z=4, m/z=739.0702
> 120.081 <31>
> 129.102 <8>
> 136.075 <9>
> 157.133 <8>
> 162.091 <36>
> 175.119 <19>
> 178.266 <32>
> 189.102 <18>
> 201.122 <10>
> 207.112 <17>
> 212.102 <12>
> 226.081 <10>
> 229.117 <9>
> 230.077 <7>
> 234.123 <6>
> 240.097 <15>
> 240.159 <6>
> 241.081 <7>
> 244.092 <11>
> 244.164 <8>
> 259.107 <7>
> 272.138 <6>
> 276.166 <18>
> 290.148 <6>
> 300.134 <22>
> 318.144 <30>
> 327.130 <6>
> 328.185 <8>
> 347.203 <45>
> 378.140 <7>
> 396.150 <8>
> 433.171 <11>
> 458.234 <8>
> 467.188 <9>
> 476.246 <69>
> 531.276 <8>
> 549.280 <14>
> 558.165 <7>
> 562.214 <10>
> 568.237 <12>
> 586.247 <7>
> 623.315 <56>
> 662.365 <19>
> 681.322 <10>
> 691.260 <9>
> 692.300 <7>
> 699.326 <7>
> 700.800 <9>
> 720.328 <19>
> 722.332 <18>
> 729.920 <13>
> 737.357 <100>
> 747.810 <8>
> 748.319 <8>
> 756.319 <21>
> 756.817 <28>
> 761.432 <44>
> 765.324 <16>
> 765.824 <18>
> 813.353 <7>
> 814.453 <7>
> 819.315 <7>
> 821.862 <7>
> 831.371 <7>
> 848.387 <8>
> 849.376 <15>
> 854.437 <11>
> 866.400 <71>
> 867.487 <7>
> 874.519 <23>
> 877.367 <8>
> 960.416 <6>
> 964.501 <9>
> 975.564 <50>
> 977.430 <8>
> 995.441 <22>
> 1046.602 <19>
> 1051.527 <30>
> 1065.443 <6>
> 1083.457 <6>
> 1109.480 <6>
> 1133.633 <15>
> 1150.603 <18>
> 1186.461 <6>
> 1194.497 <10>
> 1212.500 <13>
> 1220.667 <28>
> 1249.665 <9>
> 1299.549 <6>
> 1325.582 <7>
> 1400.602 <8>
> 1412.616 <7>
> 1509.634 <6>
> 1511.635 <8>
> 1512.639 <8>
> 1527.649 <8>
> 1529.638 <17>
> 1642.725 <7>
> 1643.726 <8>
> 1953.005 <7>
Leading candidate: (ac)-FQDEEQTEHLTELSDNEENFEATR
Confidence: 0.70
What each peak is: 175.119 y1; 276.166 y2; 347.203 y3; 476.246 y4; 623.315 y5; 737.357 y6; 866.400 y7; 995.441 y8; 1109.480 y9; 318.144 b2; 433.171 b3; 562.214 b4; 691.260 b5; 819.315 b6; 1186.461 b9; 1299.549 b10; 1400.602 b11; 700.800 b11 2+; 1529.638 b12; 765.324 b12 2+; 1642.725 b13; 821.862 b13 2+; 458.234 y4-H2O; 720.328 y6-NH3; 848.387 y7-H2O; 849.376 y7-NH3; 977.430 y8-H2O; 300.134 b2-H2O; 1511.635 b12-H2O; 756.319 b12-H2O 2+; 813.353 b13-NH3 2+; 162.091 a1; 290.148 a2; 201.122 int LS; 230.077 int DN; 244.092 int QD; 120.081 Imm-F; 756.817 b12-H2O 2+ M+1; 765.824 b12 2+ M+1; 1512.639 b12-H2O M+1; 1643.726 b13 M+1

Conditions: In terms of species, the sample is from Saccharomyces cerevisiae. Digestion was done with trypsin. Acquisition was done on Orbitrap Fusion Lumos.